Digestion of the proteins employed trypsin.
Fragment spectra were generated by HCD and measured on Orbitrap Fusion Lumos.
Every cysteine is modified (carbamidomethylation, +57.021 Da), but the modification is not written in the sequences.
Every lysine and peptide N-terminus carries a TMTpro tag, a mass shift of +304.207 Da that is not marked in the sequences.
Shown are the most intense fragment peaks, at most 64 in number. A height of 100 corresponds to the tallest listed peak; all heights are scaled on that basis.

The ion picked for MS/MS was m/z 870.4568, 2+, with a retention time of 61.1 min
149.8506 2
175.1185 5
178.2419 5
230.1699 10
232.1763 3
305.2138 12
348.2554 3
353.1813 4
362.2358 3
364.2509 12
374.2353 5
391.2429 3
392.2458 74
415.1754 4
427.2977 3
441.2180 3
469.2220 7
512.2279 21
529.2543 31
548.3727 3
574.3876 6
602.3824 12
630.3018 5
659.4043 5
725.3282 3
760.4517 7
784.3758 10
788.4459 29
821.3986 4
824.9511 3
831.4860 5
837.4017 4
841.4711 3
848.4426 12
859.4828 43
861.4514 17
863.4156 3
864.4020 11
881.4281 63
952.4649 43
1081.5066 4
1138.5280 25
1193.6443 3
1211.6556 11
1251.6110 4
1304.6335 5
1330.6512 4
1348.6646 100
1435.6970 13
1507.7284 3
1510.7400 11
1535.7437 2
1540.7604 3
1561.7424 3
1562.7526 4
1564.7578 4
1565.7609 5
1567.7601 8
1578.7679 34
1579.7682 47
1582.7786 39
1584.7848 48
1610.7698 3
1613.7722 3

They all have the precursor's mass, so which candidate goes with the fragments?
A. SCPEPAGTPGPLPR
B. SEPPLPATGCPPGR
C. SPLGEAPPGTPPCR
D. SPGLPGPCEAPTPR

Answer: C

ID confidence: 0.99
Peak annotations: 175.12: y1 | 305.21: whole tag | 353.18: int. PPGT | 364.25: a1 | 392.25: b1 | 415.18: y3-NH3 | 441.22: y8(2+) | 512.23: y4-NH3 | 529.25: y4 | 574.39: a3 | 602.38: b3 | 630.30: y5 | 659.40: b4 | 760.45: a5 | 784.38: y7 | 788.45: b5 | 831.49: a6 | 841.47: b6-H2O | 859.48: b6 | 861.45: precursor-H2O(2+) | 863.42: y8-H2O | 864.40: y8-NH3 | 881.43: y8 | 952.46: y9 | 1081.51: y10 | 1138.53: y11 | 1193.64: b10-H2O | 1211.66: b10 | 1251.61: y12 | 1330.65: y13-H2O | 1348.66: y13